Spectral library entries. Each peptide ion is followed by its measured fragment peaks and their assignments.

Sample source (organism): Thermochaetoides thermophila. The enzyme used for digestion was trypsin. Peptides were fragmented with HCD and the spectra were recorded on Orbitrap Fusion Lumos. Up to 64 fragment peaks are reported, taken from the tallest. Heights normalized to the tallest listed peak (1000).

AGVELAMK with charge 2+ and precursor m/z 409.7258
MZ 181.0603 INT 188
MZ 182.0920 INT 111
MZ 183.1127 INT 102
MZ 183.1488 INT 131
MZ 188.1026 INT 132
MZ 197.1280 INT 252
MZ 199.0710 INT 150
MZ 201.1230 INT 337
MZ 211.1438 INT 178
MZ 215.1386 INT 151
MZ 216.0973 INT 104
MZ 217.0814 INT 505
MZ 225.1229 INT 94
MZ 226.1183 INT 182
MZ 228.1338 INT 178 b3+
MZ 229.1179 INT 220
MZ 232.1399 INT 93
MZ 243.1333 INT 142
MZ 245.0764 INT 453
MZ 260.1964 INT 220
MZ 268.1651 INT 167
MZ 278.1528 INT 460 y2+
MZ 286.1395 INT 141 internal-GVE
MZ 287.1765 INT 499
MZ 314.1710 INT 223 internal-ELA
MZ 314.1933 INT 154
MZ 331.2195 INT 142
MZ 342.6925 INT 196
MZ 344.1715 INT 101
MZ 349.1899 INT 397 y3+
MZ 351.6980 INT 1000
MZ 353.2548 INT 97
MZ 354.2134 INT 149
MZ 361.1983 INT 305
MZ 377.7037 INT 100
MZ 378.7034 INT 134
MZ 400.2293 INT 103
MZ 400.6998 INT 123
MZ 404.2227 INT 130
MZ 404.5567 INT 132
MZ 443.2356 INT 509
MZ 458.7455 INT 301
MZ 460.2627 INT 114
MZ 462.2741 INT 541 y4+
MZ 470.2612 INT 123 b5+
MZ 470.3333 INT 107
MZ 474.2816 INT 400
MZ 512.2456 INT 86
MZ 515.2876 INT 140
MZ 527.3548 INT 243
MZ 556.3199 INT 349
MZ 573.3058 INT 248 y5-H2O+
MZ 585.3146 INT 203
MZ 591.3167 INT 910 y5+
MZ 602.3408 INT 381
MZ 610.3665 INT 367
MZ 640.4390 INT 96
MZ 643.3046 INT 93
MZ 661.3141 INT 185
MZ 690.3843 INT 227 y6+
MZ 703.3873 INT 88
MZ 713.3726 INT 325
MZ 747.4060 INT 676 y7+
MZ 754.4808 INT 127
Probability: 99%

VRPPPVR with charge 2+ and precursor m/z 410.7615
MZ 181.0972 INT 21
MZ 183.1481 INT 19
MZ 185.1031 INT 104
MZ 185.1647 INT 35
MZ 197.1284 INT 63 internal-PV
MZ 199.1076 INT 84
MZ 211.6473 INT 134
MZ 225.3919 INT 18
MZ 225.6446 INT 72 b4++
MZ 226.1550 INT 89
MZ 227.1028 INT 35
MZ 234.6510 INT 22 y4++
MZ 239.1502 INT 837 b2-NH3+
MZ 240.1338 INT 34
MZ 256.1768 INT 380 b2+
MZ 269.3625 INT 20
MZ 274.1712 INT 26 b5++
MZ 275.2074 INT 36
MZ 276.1720 INT 16
MZ 283.1764 INT 207 y5++
MZ 301.7417 INT 18
MZ 352.7137 INT 40 y6-NH3++
MZ 353.2295 INT 53 b3+
MZ 354.2159 INT 28 y3-NH3+
MZ 361.2270 INT 32 y6++
MZ 363.2372 INT 31
MZ 368.2404 INT 19
MZ 371.2390 INT 33 y3+
MZ 391.2348 INT 23 internal-PPPV
MZ 396.8504 INT 20
MZ 405.9041 INT 23
MZ 408.2598 INT 36
MZ 451.2657 INT 40 y4-NH3+
MZ 468.2929 INT 121 y4+
MZ 484.2018 INT 21
MZ 505.3140 INT 28
MZ 537.9528 INT 20
MZ 547.3347 INT 27 b5+
MZ 548.3203 INT 56 y5-NH3+
MZ 552.2650 INT 53
MZ 565.3452 INT 1000 y5+
MZ 582.0329 INT 20
MZ 607.3574 INT 45
MZ 618.4075 INT 170 a6+
MZ 620.3242 INT 38
MZ 646.4033 INT 121 b6+
Probability: 99%